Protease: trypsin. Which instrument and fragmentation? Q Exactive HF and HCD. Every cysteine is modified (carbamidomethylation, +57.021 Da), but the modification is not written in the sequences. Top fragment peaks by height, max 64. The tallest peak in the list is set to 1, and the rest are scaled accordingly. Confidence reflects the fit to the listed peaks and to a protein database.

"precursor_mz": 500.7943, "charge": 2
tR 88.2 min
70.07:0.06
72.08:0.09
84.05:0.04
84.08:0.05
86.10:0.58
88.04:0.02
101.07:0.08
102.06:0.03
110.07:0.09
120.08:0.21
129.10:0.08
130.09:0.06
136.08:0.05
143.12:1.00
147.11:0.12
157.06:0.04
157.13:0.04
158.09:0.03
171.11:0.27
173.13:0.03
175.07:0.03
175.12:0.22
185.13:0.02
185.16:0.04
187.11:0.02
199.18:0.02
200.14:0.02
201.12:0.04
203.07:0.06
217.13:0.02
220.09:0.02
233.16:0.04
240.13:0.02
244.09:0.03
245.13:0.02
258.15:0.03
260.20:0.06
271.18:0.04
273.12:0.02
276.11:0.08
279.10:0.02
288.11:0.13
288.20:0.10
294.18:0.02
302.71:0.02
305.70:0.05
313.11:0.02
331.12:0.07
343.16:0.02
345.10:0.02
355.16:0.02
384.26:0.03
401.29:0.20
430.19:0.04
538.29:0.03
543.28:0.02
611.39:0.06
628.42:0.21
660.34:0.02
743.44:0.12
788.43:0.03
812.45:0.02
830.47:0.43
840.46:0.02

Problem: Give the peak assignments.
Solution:
* 175.12 = y(1) +R
* 288.20 = y(2) +L
* 401.29 = y(3) +L
* 628.42 = y(5) +QV
* 743.44 = y(6) +D
* 830.47 = y(7) +S
* 171.11 = b(2) +GL
* 258.15 = b(3) +S
* 158.09 = y(1)-17
* 271.18 = y(2)-17
* 384.26 = y(3)-17
* 611.39 = y(5)-17
* 240.13 = b(3)-18
* 355.16 = b(4)-18
* 143.12 = a(2)
* 173.13 = internal-LS-28
* 175.07 = internal-SD-28
* 201.12 = internal-LS
* 203.07 = internal-SD
* 244.09 = internal-DQ
* 313.11 = internal-SDQ-18
* 331.12 = internal-SDQ
* 343.16 = internal-DQV
* 430.19 = internal-SDQV
* 72.08 = immonium V
* 84.05 = immonium Q-17
* 86.10 = immonium L/I
* 88.04 = immonium D
* 101.07 = immonium Q

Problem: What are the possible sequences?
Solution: GLSDQVLLR (99%)

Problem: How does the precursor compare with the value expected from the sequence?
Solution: Computed m/z 500.7929, giving +2.7 ppm error.